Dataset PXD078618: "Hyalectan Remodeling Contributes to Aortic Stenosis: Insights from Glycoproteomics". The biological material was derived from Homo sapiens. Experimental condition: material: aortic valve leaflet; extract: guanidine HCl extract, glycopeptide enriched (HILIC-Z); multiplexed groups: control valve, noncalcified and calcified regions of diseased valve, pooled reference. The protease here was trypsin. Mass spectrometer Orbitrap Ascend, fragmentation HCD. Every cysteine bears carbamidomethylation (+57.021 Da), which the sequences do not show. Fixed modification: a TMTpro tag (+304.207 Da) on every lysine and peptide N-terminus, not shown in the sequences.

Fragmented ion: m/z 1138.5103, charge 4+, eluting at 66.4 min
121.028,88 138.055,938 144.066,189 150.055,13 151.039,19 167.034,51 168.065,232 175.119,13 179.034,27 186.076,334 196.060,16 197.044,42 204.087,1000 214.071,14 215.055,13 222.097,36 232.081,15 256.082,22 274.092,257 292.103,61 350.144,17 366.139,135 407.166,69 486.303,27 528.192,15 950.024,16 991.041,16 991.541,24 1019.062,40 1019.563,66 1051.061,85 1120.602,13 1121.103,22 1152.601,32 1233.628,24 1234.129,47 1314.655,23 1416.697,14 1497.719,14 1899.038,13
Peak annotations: ox HexNAc fragment (138.055); ox HexNAc fragment (144.066); ox HexNAc-2H2O (168.065); y1 (175.119); ox HexNAc-H2O (186.076); ox HexNAc (204.087); ox NeuAc-H2O (274.092); ox NeuAc (292.103); ox HexHexNAc (366.139); y4 (486.303); ox Hex2HexNAc (528.192); Y1(2+) (1051.061); b8 (1152.601); Y3(2+) (1233.628); Y3(2+) M+1 (1234.129); Y4(2+) (1314.655)
Rank 1: M(+15.99)IENGSLSFLPTLR carrying about 2653 Da of N-glycan of unsettled composition
Est. probability: 0.90
Lower-ranked matches: none in contention
Precursor neutral mass: 4550.012 Da